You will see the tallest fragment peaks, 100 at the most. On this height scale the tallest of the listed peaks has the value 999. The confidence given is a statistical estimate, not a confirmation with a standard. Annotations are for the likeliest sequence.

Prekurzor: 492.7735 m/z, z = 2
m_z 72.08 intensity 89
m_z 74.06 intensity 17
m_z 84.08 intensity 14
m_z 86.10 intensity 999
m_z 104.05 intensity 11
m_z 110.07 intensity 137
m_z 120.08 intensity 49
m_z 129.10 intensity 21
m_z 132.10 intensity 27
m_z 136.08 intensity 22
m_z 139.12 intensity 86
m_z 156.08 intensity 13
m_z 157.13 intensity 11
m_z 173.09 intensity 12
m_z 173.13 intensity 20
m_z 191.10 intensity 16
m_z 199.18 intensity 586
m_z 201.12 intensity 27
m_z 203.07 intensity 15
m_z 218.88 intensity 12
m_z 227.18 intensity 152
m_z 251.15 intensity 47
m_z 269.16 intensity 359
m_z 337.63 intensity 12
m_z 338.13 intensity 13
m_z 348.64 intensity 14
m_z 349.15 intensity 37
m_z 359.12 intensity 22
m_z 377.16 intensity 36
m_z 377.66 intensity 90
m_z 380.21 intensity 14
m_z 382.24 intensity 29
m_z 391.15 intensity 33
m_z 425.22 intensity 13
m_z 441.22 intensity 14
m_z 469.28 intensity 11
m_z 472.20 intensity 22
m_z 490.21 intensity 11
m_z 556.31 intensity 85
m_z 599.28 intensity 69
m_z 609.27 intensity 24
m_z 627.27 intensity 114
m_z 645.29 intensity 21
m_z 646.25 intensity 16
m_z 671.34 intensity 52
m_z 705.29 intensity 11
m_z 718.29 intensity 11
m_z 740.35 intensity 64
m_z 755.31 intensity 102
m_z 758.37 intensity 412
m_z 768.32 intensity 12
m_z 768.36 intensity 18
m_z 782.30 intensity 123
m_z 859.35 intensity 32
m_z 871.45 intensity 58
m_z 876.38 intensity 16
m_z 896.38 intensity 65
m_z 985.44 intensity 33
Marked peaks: 132.10: y1 +L, 269.16: y2 +H, 382.24: y3 +L, 469.28: y4 +S, 556.31: y5 +S, 671.34: y6 +D, 758.37: y7 +S, 871.45: y8 +L, 227.18: b2 +LL, 251.15: y2-H2O, 740.35: y7-H2O, 199.18: a2, 173.13: int(LS-CO), 201.12: int(LS), 203.07: int(SD), 425.22: int(SSLH), 86.10: immonium L/I, 110.07: immonium H
Assignment: LLSDSSLHL
Estimated probability: 0.99
Could also be: none close
Mods: none
Precursor error: +3.7 ppm
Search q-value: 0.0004
Protein: Sorting nexin-10 (SNX10, Q9Y5X0)
Taxon: Homo sapiens
Precursor neutral mass: 983.532 Da

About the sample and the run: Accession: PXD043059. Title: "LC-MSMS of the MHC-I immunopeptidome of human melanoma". The sample derives from Homo sapiens. Experimental condition: extract: MHC class I immunoprecipitated peptides. The workflow contained no protease digestion step. Source instrument: orbitrap.